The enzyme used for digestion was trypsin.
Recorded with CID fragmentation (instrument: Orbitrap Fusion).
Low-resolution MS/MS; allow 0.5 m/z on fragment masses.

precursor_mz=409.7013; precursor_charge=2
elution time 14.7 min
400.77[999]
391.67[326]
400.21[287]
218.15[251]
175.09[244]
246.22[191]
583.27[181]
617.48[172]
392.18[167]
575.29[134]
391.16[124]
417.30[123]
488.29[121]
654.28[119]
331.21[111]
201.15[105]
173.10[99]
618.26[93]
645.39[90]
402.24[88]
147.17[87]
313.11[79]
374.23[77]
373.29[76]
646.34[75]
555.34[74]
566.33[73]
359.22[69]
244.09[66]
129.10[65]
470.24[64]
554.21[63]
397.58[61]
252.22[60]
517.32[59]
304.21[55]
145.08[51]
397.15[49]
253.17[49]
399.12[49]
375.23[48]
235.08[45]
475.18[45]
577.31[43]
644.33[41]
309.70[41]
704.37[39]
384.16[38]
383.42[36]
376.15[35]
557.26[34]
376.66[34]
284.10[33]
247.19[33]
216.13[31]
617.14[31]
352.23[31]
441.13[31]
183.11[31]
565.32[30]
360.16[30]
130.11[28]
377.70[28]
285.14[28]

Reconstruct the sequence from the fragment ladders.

With m/z 409.7013 and charge 2+, the precursor has a neutral mass of 817.388 Da.

Beginning at water plus a proton (19.018), read the y ions from the C-terminus:
y1 175.09: +156.07 = R
y2 304.21: +129.12 = E
y3 417.30: +113.09 = L/I
y4 488.29: +70.99 = A
y5 575.29: +87.00 = S
What remains between the final y ion and the whole peptide (MH+)? 243.11 = a gap (could be D + K/Q, or E + N, or G + W, or R + S, in either order)

From a start of one proton (1.007), the b ions read from the N-terminal end:
b2 173.10: +172.09 = a gap (could be A + T, or D + G, in either order)
b3 244.09: +70.99 = A
b4 331.21: +87.12 = S
b5 402.24: +71.03 = A
b7 644.33: +242.09 = a gap (could be E + L/I, or K/Q + N, in either order)
From the last b ion up to MH+ less water: 156.05 = R

Combined: (172.09 Da)ASALER. These steps give only the mass of each gap. I and L are not distinguished.

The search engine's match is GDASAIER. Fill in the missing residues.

172.09 = GD (calculated 172.048)
Whole peptide: calculated 817.393 Da, measured 817.388.

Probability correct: 98%
Annotated peaks:
400.77 p-H2O++
400.21 y3-NH3
175.09 y1
575.29 y5
417.30 y3
488.29 y4
331.21 b4
173.10 b2
402.24 b5
313.11 b4-H2O
374.23 a5
244.09 b3
304.21 y2
145.08 a2
644.33 b7
384.16 b5-H2O
216.13 a3